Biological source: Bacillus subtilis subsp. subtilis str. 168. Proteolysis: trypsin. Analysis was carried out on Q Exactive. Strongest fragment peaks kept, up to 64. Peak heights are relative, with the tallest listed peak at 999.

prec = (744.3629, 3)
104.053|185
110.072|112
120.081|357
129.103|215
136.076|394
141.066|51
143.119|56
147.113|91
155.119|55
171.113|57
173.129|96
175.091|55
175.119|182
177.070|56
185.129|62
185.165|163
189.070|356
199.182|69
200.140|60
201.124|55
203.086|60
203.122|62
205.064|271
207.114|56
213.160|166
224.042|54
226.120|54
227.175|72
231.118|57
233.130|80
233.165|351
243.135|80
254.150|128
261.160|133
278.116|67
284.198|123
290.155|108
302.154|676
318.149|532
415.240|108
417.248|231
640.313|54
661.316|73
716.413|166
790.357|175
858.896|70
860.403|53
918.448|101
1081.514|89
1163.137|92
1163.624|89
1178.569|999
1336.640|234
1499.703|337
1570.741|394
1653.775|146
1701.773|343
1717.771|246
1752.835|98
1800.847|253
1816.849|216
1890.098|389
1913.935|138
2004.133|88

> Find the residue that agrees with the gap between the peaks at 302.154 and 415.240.
Between the peaks lies a gap of 113.086, matching leucine or isoleucine (L/I), for which the residue mass is 113.084.

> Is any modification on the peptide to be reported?
Yes. Modification entry: oxidation on M6.

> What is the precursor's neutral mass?
Multiplying (m/z − 1.00728) by 3 gives a neutral mass of 2230.067 Da.

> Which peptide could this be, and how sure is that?
MGLLVM(ox)AYGTPYKEEDIER, 90% or M(ox)GLLVMAYGTPYKEEDIER, 5%

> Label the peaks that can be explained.
175.12 y1 +R; 417.25 y3 +IE; 661.32 y5 +ED; 790.36 y6 +E; 918.45 y7 +K; 1081.51 y8 +Y; 1178.57 y9 +P; 640.31 y10²⁺ +T; 1336.64 y11 +G; 1499.70 y12 +Y; 1717.77 y14 +M(ox)A; 1816.85 y15 +V; 189.07 b2 +MG; 302.15 b3 +L; 415.24 b4 +L; 1653.78 y14-CH4SO; 1752.84 y15-CH4SO; 143.12 internal GL-CO; 171.11 internal GL; 185.17 internal LV-CO; 199.18 internal LL-CO; 213.16 internal LV; 227.18 internal LL; 243.14 internal IE; 284.20 internal GLL; 318.15 internal VM(ox)A; 104.05 imm M; 136.08 imm Y

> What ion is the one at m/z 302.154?
m/z 302.154, ion b3, the first 3 residues (MGL), charge 1+.